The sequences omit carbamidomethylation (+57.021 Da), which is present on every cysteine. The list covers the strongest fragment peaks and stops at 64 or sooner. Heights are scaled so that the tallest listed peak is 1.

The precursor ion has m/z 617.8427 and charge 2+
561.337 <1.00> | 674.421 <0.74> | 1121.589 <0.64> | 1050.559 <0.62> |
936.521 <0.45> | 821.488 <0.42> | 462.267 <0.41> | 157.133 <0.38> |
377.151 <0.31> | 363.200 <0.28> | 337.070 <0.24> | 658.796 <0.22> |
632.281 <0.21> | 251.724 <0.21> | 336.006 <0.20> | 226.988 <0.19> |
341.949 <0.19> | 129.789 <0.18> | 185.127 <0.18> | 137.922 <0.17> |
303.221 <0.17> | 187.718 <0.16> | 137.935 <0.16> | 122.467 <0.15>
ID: IANDFIVVSTR
Reliability: high
Mods: none | Theoretical neutral mass: 1233.6717 Da | Error: -0.7 ppm | Backbone bonds with an ion: 8 of 10 | Measured neutral mass: 1233.671 Da
Interpreted peaks:
| m/z | ion |
|---|---|
| 157.13 | a2 |
| 185.13 | b2 |
| 363.20 | y3 |
| 462.27 | y4 |
| 561.34 | y5 |
| 674.42 | y6 |
| 821.49 | y7 |
| 936.52 | y8 |
| 1050.56 | y9 |
| 1121.59 | y10 |

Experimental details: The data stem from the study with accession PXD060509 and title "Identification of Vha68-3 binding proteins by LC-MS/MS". Biological source: Drosophila melanogaster. Proteins were subjected to digestion with trypsin. Spectrometer: Orbitrap Fusion Lumos. The software merged each recognised isotope cluster into one peak at charge 1.